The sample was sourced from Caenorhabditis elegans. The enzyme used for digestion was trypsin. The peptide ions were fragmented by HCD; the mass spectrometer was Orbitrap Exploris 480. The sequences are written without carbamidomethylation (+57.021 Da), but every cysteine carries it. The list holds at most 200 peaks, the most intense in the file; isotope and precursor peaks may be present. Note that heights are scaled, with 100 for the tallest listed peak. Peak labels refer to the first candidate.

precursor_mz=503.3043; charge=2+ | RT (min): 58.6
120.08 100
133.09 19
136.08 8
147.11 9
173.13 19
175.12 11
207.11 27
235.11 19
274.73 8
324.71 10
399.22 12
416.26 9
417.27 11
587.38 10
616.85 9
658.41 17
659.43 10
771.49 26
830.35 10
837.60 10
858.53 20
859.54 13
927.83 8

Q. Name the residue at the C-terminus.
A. Lysine, K.

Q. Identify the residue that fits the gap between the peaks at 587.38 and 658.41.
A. The peaks are 71.03 apart, matching alanine (A) with residue mass 71.04.

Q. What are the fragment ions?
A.
mz,ion
147.11,y1 +K
587.38,y5
658.41,y6 +A
771.49,y7 +I
858.53,y8 +S
235.11,b2 +FS
207.11,a2
399.22,internal IADV
120.08,F immonium
859.54,y8 iso1

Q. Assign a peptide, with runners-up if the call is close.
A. FSIADVLLK (prob. 99%)

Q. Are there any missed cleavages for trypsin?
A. None present.

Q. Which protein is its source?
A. Protein kinase domain-containing protein (gakh-1, Q20483), residues 124 to 132.

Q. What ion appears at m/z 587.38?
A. Peak at m/z 587.38, assigned y5: the last 5 residues (DVLLK), charge 1+.